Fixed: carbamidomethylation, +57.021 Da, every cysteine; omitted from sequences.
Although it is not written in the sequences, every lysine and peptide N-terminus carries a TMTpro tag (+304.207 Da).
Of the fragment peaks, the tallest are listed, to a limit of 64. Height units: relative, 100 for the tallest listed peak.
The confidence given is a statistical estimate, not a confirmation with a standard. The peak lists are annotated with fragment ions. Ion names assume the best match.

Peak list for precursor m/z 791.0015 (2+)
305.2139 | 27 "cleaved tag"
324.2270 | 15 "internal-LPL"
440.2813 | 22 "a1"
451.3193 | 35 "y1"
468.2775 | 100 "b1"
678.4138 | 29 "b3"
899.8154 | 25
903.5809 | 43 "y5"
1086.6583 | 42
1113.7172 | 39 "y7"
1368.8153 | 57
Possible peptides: {"YPLPLIEK": "90%"}
Modified residues: only the fixed ones; Monoisotopic mass: 1579.9835 Da; Error: +3.2 ppm; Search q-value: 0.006; Organism: Homo sapiens; Neutral mass: 1579.988 Da

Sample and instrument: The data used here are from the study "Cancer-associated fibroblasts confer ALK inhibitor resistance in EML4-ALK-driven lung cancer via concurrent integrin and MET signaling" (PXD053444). Species of origin: Homo sapiens. Experimental condition: run type: fraction series; extract: whole proteome (no phospho-enrichment); tmt channels: vehicle (DMSO) or ALK inhibitor (AL1), monoculture or coculture with fibroblasts, 4 replicates each; fraction: 24. Cleavage enzyme: trypsin. The instrument used was Q Exactive.